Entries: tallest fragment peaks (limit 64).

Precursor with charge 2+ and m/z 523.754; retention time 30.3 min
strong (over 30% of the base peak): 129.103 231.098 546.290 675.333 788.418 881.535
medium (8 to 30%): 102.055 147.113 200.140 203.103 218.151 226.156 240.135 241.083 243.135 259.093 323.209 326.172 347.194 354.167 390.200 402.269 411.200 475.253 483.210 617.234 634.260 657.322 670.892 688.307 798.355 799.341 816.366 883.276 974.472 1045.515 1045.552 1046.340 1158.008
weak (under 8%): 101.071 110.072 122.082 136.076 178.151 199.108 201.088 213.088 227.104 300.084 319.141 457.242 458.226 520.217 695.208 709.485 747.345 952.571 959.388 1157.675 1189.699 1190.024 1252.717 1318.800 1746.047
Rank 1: EEIEAQEKA
How sure: 0.99
Modifications: none; Explained intensity: 38%; Cleavages seen: 6 of 8; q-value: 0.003; Protein: DnaJ homolog subfamily C member 8 (DNAJC8, O75937); Residues: 194-202; Organism: Homo sapiens
Peak identities:
| m/z | ion |
|---|---|
| 675.333 | y6+ |
| 788.418 | y7+ |
| 546.290 | y5+ |
| 231.098 | a2+ |
| 218.151 | y2+ |
| 259.093 | b2+ |
| 354.167 | b3-H2O+ |
| 241.083 | b2-H2O+ |
| 657.322 | y6-H2O+ |
| 347.194 | y3+ |
| 102.055 | a1+ |
| 475.253 | y4+ |
| 200.140 | y2-H2O+ |
| 483.210 | b4-H2O+ |
| 458.226 | y4-NH3+ |
| 457.242 | y4-H2O+ |
| 101.071 | imm Q |

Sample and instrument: The biological source of the sample is Homo sapiens. Experimental condition: strain: HCT116; material: colon cancer cells. Digestion protocol: none (no protease). The instrument was Orbitrap Fusion Lumos.